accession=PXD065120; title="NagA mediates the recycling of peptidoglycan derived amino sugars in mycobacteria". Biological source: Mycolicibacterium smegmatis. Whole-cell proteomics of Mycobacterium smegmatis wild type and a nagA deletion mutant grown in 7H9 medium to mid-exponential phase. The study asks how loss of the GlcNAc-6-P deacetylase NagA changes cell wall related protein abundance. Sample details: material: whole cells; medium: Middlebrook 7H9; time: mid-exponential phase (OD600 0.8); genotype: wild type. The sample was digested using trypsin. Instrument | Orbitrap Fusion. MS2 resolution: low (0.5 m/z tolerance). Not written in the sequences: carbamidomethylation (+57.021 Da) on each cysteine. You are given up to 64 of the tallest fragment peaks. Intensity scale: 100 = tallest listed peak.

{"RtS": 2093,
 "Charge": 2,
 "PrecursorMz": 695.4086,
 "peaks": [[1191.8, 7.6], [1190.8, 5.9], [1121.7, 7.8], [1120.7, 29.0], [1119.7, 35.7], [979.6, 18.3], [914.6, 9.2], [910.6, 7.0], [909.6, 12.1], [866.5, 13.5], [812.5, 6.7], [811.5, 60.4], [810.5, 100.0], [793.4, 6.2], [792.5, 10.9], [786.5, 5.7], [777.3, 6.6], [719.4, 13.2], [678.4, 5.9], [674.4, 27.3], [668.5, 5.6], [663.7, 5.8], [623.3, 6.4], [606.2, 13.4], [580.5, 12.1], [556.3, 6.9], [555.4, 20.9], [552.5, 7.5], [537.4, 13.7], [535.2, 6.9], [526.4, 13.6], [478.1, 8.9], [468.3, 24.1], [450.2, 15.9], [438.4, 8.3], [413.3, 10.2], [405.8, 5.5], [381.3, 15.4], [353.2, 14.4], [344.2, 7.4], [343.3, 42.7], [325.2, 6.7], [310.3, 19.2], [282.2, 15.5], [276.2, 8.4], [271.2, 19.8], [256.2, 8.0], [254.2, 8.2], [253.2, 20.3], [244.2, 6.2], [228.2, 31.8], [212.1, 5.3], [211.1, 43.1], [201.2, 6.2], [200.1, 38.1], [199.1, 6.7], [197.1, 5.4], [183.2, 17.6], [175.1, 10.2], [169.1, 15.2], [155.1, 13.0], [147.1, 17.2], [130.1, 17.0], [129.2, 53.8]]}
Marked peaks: 810.5 (y8) | 811.5 (y8 isotope) | 129.2 (y1-H2O) | 343.3 (y3) | 200.1 (b2) | 1119.7 (y11) | 228.2 (y2-H2O) | 1120.7 (y11 isotope) | 555.4 (y5) | 253.2 (b3-H2O) | 271.2 (b3) | 183.2 (b2-NH3) | 147.1 (y1) | 537.4 (y5-H2O) | 580.5 (b6) | 909.6 (y9) | 792.5 (y8-H2O) | 914.6 (b10-H2O) | 552.5 (a6) | 910.6 (y9 isotope) | 556.3 (y5 isotope) | 325.2 (y3-H2O) | 1190.8 (y12) | 405.8 (y8^2)
Candidate peptides:
#1 AKAPLVPGTPDPVK	confident, 99%
Formula: C64H108N16O18 | Mass error: -0.1 ppm | Cleavages seen: 7 of 13 | Taxon: Mycolicibacterium smegmatis | Precursor neutral mass: 1388.803 Da | Order taken from the database: A1-K2, P4-L5, P7-T9, P10-D11, P12-V13